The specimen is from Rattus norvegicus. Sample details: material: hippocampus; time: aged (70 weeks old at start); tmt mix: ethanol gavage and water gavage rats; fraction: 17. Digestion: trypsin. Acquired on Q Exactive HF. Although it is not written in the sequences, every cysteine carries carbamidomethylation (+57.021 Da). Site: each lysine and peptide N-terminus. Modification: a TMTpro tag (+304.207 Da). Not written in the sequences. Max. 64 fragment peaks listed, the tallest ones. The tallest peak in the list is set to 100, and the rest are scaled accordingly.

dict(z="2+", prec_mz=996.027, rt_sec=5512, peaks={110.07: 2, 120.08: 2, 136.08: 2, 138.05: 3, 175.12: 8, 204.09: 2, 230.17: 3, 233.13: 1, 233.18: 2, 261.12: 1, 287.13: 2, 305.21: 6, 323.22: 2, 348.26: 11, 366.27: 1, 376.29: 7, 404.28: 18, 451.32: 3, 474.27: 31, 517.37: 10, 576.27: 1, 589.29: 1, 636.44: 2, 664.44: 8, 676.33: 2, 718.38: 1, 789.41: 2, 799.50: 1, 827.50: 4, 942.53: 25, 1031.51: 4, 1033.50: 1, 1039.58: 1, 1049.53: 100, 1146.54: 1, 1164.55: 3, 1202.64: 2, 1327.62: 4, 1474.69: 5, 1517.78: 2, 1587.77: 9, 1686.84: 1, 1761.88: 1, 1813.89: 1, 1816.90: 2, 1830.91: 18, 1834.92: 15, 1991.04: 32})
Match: VLFYDPYLSDGIER
Confidence in the match: very strong
Modified residues: only the fixed ones; Elemental formula: C87[13C]7H140N18[15N]2O27; Matched intensity: 81%; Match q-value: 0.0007; Protein's organism: Rattus norvegicus; Measured neutral mass: 1990.039 Da; Order taken from the database: G11-E13
Peak labels: 120.08 -> imm F, 136.08 -> imm Y, 175.12 -> y1, 233.13 -> int. PY-CO, 261.12 -> int. PY, 287.13 -> y2-NH3, 305.21 -> whole tag, 376.29 -> a1, 404.28 -> b1, 474.27 -> y4, 517.37 -> b2, 576.27 -> int. PYLSD, 589.29 -> y5, 636.44 -> a3, 664.44 -> b3, 676.33 -> y6, 789.41 -> y7, 799.50 -> a4, 827.50 -> b4, 942.53 -> b5, 1031.51 -> y9-H2O, 1039.58 -> b6, 1049.53 -> y9, 1146.54 -> y10-H2O, 1164.55 -> y10, 1202.64 -> b7, 1327.62 -> y11, 1474.69 -> y12, 1517.78 -> b10, 1587.77 -> y13, 1991.04 -> precursor